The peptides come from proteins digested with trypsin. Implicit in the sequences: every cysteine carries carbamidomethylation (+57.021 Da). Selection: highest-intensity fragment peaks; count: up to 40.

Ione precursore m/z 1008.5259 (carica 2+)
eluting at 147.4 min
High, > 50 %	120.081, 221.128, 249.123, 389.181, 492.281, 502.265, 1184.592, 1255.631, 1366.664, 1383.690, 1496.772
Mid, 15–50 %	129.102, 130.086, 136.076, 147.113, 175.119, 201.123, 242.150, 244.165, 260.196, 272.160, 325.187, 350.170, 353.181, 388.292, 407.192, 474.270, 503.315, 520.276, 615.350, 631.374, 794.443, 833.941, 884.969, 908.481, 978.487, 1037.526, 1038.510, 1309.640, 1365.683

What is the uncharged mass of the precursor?
The calculation (m/z − 1.00728) × 2 returns 2015.037 Da.

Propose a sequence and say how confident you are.
TFTGIIQAFENYQDKLK 99%

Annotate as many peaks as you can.
147.113 y1 | 260.196 y2 | 388.292 y3 | 503.315 y4 | 631.374 y5 | 794.443 y6 | 908.481 y7 | 1037.526 y8 | 1184.592 y9 | 1255.631 y10 | 1383.690 y11 | 1496.772 y12 | 833.941 y14^2 | 249.123 b2 | 350.170 b3 | 407.192 b4 | 520.276 b5 | 129.102 y1-H2O | 130.086 y1-NH3 | 1365.683 y11-H2O | 1366.664 y11-NH3 | 389.181 b4-H2O | 502.265 b5-H2O | 615.350 b6-H2O | 221.128 a2 | 492.281 a5 | 242.150 int(IQ) | 272.160 int(TGI) | 120.081 imm. F | 136.076 imm. Y

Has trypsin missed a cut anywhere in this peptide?
The peptide has 1, after K15.

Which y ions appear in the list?
y1, y2, y3, y4, y5, y6, y7, y8, y9, y10, y11, y12 and y14.

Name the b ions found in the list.
b2, b3, b4 and b5.